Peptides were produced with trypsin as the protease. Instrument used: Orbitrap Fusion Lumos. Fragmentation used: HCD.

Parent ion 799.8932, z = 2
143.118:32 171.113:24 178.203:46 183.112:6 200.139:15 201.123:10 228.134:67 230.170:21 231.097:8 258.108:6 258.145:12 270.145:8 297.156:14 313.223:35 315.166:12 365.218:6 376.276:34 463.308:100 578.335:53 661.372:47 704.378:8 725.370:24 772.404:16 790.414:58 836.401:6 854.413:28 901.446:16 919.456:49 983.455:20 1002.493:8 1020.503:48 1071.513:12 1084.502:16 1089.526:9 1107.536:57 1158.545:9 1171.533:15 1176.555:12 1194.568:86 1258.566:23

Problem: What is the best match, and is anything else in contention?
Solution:
* LGGISSTEEM(ox)DSK(tmt) (secure)

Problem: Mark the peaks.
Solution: 376.276 -> y1+, 463.308 -> y2+, 578.335 -> y3+, 725.370 -> y4+, 854.413 -> y5+, 983.455 -> y6+, 1084.502 -> y7+, 1171.533 -> y8+, 1258.566 -> y9+, 171.113 -> b2+, 228.134 -> b3+, 661.372 -> y4-CH4SO+, 790.414 -> y5-CH4SO+, 836.401 -> y5-H2O+, 919.456 -> y6-CH4SO+, 1020.503 -> y7-CH4SO+, 1107.536 -> y8-CH4SO+, 1194.568 -> y9-CH4SO+, 143.118 -> a2+, 200.139 -> a3+, 183.112 -> int. IS-H2O, 201.123 -> int. IS, 231.097 -> int. TE, 258.145 -> int. GIS, 315.166 -> int. GGIS, 230.170 -> cleaved tag

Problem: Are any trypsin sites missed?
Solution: None present.